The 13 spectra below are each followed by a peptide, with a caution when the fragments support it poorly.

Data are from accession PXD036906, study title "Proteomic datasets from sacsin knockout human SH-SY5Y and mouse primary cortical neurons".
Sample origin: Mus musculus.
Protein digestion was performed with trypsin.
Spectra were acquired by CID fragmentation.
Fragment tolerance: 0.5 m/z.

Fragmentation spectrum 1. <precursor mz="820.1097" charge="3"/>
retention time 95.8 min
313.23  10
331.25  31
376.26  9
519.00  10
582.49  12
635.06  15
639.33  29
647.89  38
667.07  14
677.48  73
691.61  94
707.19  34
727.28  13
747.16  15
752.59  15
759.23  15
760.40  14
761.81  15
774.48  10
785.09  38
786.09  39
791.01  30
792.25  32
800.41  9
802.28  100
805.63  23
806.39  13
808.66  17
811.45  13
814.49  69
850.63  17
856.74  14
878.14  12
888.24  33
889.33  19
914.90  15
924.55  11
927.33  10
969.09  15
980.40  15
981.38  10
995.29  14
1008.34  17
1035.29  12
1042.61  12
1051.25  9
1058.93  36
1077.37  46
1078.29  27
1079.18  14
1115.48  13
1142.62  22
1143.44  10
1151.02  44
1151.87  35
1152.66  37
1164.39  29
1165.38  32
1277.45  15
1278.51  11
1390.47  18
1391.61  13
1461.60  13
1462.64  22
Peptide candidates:
1. (tmt)-LTGEEEFELLAGPLGLNDRR (0.99)
PTMs: a TMT 6/10/11-plex tag on the N-terminus
Share of listed intensity explained: 29%
Bond coverage: 13 of 19
Species: Mus musculus
Neutral mass: 2457.307 Da
Fragment ions:
786.09  y_14²⁺
647.89  y_12²⁺
1058.93  y_19²⁺
888.24  b_6
331.25  y_2
1164.39  b_8
1142.62  b_19²⁺
889.33  b_6 M+1
1390.47  b_10
1008.34  y_18²⁺
808.66  b_13²⁺
850.63  y_15²⁺
759.23  b_5
914.90  y_16²⁺
1277.45  b_9
980.40  y_9-NH3
1391.61  b_10 M+1
1461.60  b_11
1035.29  b_7
1278.51  b_9 M+1
981.38  y_9-NH3 M+1

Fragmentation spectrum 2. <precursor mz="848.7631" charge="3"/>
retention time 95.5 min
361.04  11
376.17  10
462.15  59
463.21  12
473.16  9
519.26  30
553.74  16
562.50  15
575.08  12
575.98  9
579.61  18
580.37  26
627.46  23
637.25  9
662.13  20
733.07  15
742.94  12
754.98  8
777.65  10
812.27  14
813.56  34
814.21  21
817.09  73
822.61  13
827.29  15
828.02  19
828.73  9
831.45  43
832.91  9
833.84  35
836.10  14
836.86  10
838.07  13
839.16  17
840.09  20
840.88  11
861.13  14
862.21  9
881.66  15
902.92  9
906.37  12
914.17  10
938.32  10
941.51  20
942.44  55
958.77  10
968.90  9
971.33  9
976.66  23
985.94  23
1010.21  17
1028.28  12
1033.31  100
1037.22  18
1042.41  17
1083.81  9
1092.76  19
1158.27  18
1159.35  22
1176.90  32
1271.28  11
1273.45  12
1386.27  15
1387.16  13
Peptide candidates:
1. (tmt)-VTFTC(cam)QASFDPSLQASITWR (0.90)
PTMs: a TMT 6/10/11-plex tag on the N-terminus and carbamidomethylation on C5
Share of listed intensity explained: 31%
Bond coverage: 10 of 19
Species: Mus musculus
Neutral mass: 2543.267 Da
Fragment ions:
462.15  y_3
942.44  b_15²⁺
519.26  b_7²⁺
662.13  y_5
1158.27  y_10
579.61  y_10²⁺
1037.22  b_7
733.07  y_6
1386.27  b_10
861.13  y_7
838.07  b_5
1387.16  b_10 M+1
1273.45  y_11
463.21  y_3 M+1
906.37  b_14²⁺
575.08  y_4
1271.28  b_9
361.04  y_2
938.32  a_6
637.25  y_11²⁺
862.21  y_7 M+1

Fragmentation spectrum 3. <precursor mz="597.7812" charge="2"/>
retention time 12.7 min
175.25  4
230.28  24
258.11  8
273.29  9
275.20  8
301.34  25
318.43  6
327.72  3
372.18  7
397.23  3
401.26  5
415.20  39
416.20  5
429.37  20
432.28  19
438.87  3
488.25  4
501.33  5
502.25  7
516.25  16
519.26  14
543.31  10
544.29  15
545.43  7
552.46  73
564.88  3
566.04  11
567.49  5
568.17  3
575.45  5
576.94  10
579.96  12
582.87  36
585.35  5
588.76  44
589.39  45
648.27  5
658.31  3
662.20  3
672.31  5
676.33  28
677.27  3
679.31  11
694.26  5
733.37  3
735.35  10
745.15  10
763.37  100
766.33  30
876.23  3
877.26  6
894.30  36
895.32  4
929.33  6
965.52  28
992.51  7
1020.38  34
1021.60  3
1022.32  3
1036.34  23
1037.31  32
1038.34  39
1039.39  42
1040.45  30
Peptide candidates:
1. (tmt)-AQSC(cam)SPC(cam)R (0.99)
PTMs: a TMT 6/10/11-plex tag on the N-terminus, carbamidomethylation on C4 and carbamidomethylation on C7
Share of listed intensity explained: 48%
Bond coverage: 6 of 7
Species: Mus musculus
Neutral mass: 1193.548 Da
Fragment ions:
763.37  b_5
588.76  prec-H2O²⁺
415.20  y_3-NH3
894.30  y_7
1020.38  b_7
766.33  y_6
676.33  b_4
301.34  b_1
429.37  b_2
432.28  y_3
516.25  b_3
519.26  y_4
679.31  y_5
735.35  a_5
273.29  a_1
502.25  y_4-NH3
992.51  a_7
877.26  y_7-NH3
501.33  y_4-H2O
401.26  a_2
416.20  y_3-NH3 M+1
488.25  a_3
175.25  y_1
895.32  y_7 M+1
677.27  b_4 M+1
662.20  y_5-NH3
876.23  y_7-H2O
658.31  b_4-H2O

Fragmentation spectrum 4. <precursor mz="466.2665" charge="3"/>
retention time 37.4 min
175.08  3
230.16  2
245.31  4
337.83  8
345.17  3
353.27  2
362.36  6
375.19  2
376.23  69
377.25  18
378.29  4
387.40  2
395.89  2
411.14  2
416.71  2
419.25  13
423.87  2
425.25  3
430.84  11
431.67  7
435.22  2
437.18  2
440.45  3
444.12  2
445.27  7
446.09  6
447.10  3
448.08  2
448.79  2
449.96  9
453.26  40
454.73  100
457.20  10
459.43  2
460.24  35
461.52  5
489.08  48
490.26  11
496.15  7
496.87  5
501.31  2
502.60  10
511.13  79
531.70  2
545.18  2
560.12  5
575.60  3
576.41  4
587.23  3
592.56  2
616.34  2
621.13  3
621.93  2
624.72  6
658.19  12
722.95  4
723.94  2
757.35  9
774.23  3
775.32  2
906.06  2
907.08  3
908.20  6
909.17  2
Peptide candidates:
1. (tmt)-SNYENALK(tmt) (0.98)
PTMs: a TMT 6/10/11-plex tag on the N-terminus and a TMT 6/10/11-plex tag on K8
Share of listed intensity explained: 65%
Bond coverage: 5 of 7
Species: Mus musculus
Neutral mass: 1395.778 Da
Fragment ions:
454.73  b_6²⁺
511.13  b_7²⁺
376.23  y_1
489.08  y_2
460.24  prec-H2O³⁺
377.25  y_1 M+1
419.25  b_5²⁺
430.84  b_2
490.26  y_2 M+1
502.60  b_7-H2O²⁺ or b_7-NH3²⁺
337.83  y_4²⁺
908.20  b_6
560.12  y_3
909.17  b_6 M+1

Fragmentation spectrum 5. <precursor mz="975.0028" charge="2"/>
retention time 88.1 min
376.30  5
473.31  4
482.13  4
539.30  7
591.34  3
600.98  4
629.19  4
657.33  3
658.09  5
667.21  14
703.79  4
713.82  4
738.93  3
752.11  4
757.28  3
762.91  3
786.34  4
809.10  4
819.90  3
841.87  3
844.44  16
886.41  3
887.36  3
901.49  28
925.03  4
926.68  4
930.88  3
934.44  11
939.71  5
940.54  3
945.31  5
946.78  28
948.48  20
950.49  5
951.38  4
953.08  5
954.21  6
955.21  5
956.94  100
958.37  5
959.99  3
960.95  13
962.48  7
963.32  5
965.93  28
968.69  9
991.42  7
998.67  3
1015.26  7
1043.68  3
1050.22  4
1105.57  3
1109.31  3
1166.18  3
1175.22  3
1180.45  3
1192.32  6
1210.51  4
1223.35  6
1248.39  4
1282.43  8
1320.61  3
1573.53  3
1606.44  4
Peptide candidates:
1. (tmt)-LTAWYGELPYTYSR (0.70)
Neutral mass: 1947.991 Da
Fragment ions:
965.93  prec-H2O²⁺
786.34  y_6

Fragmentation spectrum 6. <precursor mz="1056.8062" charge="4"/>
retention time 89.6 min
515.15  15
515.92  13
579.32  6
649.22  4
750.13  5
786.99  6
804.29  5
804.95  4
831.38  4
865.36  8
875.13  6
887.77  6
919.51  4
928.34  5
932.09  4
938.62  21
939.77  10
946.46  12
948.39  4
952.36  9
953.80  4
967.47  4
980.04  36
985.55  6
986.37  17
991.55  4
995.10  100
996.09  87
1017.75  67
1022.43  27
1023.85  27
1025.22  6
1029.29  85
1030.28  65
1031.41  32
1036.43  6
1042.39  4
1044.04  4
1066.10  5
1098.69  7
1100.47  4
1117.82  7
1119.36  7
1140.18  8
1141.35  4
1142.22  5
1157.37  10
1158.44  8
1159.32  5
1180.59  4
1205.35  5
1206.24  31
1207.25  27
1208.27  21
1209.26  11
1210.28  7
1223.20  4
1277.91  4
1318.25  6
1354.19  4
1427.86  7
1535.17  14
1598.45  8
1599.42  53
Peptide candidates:
1. (tmt)-K(tmt)LGEHAC(cam)PFTFEIPPNLPC(cam)SVTLQPGPEDTGK(tmt) (0.90)
PTMs: a TMT 6/10/11-plex tag on the N-terminus, a TMT 6/10/11-plex tag on K1, carbamidomethylation on C7, carbamidomethylation on C19 and a TMT 6/10/11-plex tag on K32
Share of listed intensity explained: 38%
Bond coverage: 7 of 31
Species: Mus musculus
Neutral mass: 4223.196 Da
Fragment ions:
995.10  b_13²⁺
1029.29  y_8
1030.28  y_8 M+1
1599.42  b_10
938.62  b_12²⁺
515.15  y_8²⁺
1157.37  y_9
1598.45  b_24²⁺
1158.44  y_9 M+1
579.32  y_9²⁺
875.13  y_6
649.22  y_4

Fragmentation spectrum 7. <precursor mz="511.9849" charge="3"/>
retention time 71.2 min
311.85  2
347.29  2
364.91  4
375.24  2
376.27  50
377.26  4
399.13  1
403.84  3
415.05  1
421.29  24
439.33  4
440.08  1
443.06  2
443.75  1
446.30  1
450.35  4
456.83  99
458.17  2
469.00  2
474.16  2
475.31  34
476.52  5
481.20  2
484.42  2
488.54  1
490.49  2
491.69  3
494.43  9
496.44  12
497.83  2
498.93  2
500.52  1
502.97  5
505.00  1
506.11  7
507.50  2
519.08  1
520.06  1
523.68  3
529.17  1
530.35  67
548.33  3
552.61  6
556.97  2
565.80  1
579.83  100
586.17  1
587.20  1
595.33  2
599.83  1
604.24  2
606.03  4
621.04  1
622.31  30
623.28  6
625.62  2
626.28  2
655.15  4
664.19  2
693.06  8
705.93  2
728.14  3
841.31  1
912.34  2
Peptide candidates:
1. (tmt)-SGSPAVLAFVK(tmt) (0.99)
PTMs: a TMT 6/10/11-plex tag on the N-terminus and a TMT 6/10/11-plex tag on K11
Share of listed intensity explained: 77%
Bond coverage: 5 of 10
Species: Mus musculus
Neutral mass: 1532.933 Da
Fragment ions:
579.83  b_10²⁺
456.83  b_8²⁺
530.35  b_9²⁺
376.27  y_1
475.31  y_2
622.31  y_3
421.29  b_7²⁺
693.06  y_4
623.28  y_3 M+1
377.26  y_1 M+1
403.84  y_5²⁺
728.14  b_6
912.34  b_8
604.24  y_3-H2O

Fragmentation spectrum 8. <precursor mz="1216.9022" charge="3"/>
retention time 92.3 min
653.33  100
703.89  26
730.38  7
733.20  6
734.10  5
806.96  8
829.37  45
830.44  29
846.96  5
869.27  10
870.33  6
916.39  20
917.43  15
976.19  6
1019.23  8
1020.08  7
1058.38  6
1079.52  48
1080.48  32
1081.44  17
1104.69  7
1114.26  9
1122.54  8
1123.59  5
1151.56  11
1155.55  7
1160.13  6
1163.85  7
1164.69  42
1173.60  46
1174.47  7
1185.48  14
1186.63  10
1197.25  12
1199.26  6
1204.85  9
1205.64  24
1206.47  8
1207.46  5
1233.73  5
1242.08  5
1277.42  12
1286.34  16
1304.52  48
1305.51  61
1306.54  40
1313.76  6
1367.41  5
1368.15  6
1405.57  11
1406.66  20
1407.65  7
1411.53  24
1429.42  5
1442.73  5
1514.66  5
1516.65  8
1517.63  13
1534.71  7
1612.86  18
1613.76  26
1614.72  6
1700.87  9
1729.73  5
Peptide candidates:
1. (tmt)-NGEAEVSPTAGAEAVSGGGSGTGATPGAPLC(cam)C(cam)TLC(cam)R (0.90)
PTMs: a TMT 6/10/11-plex tag on the N-terminus, carbamidomethylation on C31, carbamidomethylation on C32 and carbamidomethylation on C35
Share of listed intensity explained: 34%
Bond coverage: 11 of 35
Species: Mus musculus
Neutral mass: 3647.685 Da
Fragment ions:
1079.52  y_8
1304.52  y_11
829.37  b_6
1080.48  y_8 M+1
830.44  b_6 M+1
916.39  b_7
1612.86  b_15
917.43  b_7 M+1
1185.48  b_10
1405.57  y_12
869.27  y_6
1186.63  b_10 M+1
806.96  b_15²⁺
1516.65  y_14-NH3
1122.54  b_24²⁺
730.38  b_5
870.33  y_6 M+1
1058.38  b_22²⁺
1442.73  b_13

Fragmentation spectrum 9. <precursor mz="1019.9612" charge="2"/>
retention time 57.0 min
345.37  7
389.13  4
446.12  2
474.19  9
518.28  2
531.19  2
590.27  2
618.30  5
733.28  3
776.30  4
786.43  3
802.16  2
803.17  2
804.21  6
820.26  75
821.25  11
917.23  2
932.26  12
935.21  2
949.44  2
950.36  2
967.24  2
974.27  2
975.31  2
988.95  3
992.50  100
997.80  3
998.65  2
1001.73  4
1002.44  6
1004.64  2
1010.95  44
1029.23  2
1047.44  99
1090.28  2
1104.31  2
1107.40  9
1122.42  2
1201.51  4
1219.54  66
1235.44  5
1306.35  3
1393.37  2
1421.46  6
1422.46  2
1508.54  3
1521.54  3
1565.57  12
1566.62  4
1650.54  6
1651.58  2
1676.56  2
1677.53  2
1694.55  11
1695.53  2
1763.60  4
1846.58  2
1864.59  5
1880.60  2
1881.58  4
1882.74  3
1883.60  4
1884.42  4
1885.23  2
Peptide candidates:
1. (tmt)-DEGSWQDGDSSQEITR (0.99)
PTMs: a TMT 6/10/11-plex tag on the N-terminus
Share of listed intensity explained: 87%
Bond coverage: 15 of 15
Species: Mus musculus
Neutral mass: 2037.908 Da
Fragment ions:
992.50  y_9
1047.44  b_7
820.26  y_7
1219.54  b_9
1010.95  prec-H2O²⁺
932.26  b_6
1565.57  y_14
1694.55  y_15
821.25  y_7 M+1
1107.40  y_10
474.19  b_2
1650.54  b_13
804.21  b_5
1421.46  y_12
1235.44  y_11
1864.59  b_15
1201.51  b_9-H2O
1566.62  y_14 M+1
1763.60  b_14
389.13  y_3
776.30  a_5
1508.54  y_13
1306.35  b_10
1521.54  b_12
733.28  y_6
786.43  b_5-H2O
1695.53  y_15 M+1
802.16  y_7-H2O
1393.37  b_11
446.12  a_2
531.19  b_3
1422.46  y_12 M+1
1104.31  b_8
1676.56  y_15-H2O
518.28  y_4
1651.58  b_13 M+1

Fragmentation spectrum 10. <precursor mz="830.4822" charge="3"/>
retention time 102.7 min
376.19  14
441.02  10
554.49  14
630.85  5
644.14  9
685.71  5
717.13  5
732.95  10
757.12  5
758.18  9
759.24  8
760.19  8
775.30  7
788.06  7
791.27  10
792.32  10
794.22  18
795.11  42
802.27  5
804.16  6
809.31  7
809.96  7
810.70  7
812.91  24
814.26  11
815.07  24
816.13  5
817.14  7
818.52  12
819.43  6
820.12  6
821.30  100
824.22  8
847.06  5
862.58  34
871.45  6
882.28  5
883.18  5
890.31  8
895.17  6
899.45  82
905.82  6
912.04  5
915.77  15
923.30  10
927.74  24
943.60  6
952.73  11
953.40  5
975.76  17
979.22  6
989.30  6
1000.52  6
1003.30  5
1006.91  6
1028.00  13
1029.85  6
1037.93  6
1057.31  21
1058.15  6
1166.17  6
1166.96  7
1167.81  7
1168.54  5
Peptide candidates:
1. (tmt)-ADIDLLTEEIGK(tmt)LEDK(tmt) (0.90)
PTMs: a TMT 6/10/11-plex tag on the N-terminus, a TMT 6/10/11-plex tag on K12 and a TMT 6/10/11-plex tag on K16
Share of listed intensity explained: 8%
Bond coverage: 2 of 15
Species: Mus musculus
Neutral mass: 2488.425 Da
Fragment ions:
1057.31  b_15²⁺
376.19  y_1
923.30  y_12²⁺
644.14  b_4
953.40  b_7-H2O

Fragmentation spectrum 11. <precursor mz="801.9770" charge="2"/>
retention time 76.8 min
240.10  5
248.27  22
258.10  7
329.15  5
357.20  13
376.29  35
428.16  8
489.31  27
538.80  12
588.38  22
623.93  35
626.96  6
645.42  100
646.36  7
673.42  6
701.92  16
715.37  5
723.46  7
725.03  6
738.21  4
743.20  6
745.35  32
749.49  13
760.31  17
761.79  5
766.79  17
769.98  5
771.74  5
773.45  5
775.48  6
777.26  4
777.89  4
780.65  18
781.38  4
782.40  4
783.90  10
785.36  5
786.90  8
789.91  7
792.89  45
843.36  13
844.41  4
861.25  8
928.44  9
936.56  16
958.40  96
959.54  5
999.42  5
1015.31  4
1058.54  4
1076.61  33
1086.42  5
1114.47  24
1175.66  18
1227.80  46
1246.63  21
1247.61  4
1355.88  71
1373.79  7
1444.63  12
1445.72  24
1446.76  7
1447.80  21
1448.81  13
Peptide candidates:
1. (tmt)-QSEADALVALK(tmt) (0.80)
Neutral mass: 1601.939 Da
Fragment ions:
645.42  b_4
958.40  y_7
1227.80  b_10
792.89  prec-H2O²⁺
376.29  y_1
489.31  y_2
1114.47  b_9
760.31  b_5
843.36  y_6
428.16  b_2-NH3
646.36  b_4 M+1
743.20  b_5-NH3
959.54  y_7 M+1
844.41  y_6 M+1

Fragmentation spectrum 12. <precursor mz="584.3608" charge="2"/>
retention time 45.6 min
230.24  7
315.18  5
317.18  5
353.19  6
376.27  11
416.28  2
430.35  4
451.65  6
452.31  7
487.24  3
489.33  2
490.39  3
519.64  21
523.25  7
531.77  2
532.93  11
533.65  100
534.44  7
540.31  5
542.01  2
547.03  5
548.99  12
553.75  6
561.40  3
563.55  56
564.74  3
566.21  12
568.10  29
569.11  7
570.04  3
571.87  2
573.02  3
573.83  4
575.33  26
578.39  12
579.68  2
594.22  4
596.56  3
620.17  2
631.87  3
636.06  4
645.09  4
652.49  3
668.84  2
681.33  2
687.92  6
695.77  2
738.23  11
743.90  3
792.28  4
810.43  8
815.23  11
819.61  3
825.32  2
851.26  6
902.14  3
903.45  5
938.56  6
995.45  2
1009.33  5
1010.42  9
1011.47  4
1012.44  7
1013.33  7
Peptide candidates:
1. (tmt)-SLGSAFK(tmt) (0.90)
PTMs: a TMT 6/10/11-plex tag on the N-terminus and a TMT 6/10/11-plex tag on K7
Share of listed intensity explained: 14%
Bond coverage: 6 of 6
Species: Mus musculus
Neutral mass: 1166.707 Da
Fragment ions:
575.33  prec-H2O²⁺
738.23  y_5
376.27  y_1
523.25  y_2
317.18  b_1
430.35  b_2
594.22  y_3
792.28  b_6
487.24  b_3
681.33  y_4

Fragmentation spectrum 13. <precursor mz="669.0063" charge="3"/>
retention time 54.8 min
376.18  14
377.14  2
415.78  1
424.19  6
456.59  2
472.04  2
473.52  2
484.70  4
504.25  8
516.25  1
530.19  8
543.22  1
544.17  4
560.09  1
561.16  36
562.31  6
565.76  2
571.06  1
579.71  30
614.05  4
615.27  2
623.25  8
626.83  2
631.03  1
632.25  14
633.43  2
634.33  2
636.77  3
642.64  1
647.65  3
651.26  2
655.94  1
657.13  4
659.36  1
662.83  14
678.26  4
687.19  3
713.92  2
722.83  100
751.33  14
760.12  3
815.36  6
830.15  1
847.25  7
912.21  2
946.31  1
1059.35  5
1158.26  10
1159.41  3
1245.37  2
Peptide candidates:
1. (tmt)-TFC(cam)NC(cam)FVSQAGQK(tmt) (0.99)
PTMs: a TMT 6/10/11-plex tag on the N-terminus, carbamidomethylation on C3, carbamidomethylation on C5 and a TMT 6/10/11-plex tag on K13
Share of listed intensity explained: 86%
Bond coverage: 8 of 12
Species: Mus musculus
Neutral mass: 2003.997 Da
Fragment ions:
722.83  b_10²⁺
561.16  y_3
579.71  b_7²⁺
376.18  y_1
751.33  b_11²⁺
632.25  y_4
662.83  prec-H2O³⁺
1158.26  b_7
504.25  y_2
623.25  b_8²⁺
530.19  b_6²⁺
847.25  y_6
815.36  b_12²⁺
562.31  y_3 M+1
424.19  y_6²⁺
1059.35  b_6
544.17  y_3-NH3
678.26  b_9-H2O²⁺
687.19  b_9²⁺
1159.41  b_7 M+1
633.43  y_4 M+1
713.92  b_10-H2O²⁺
912.21  b_5
377.14  y_1 M+1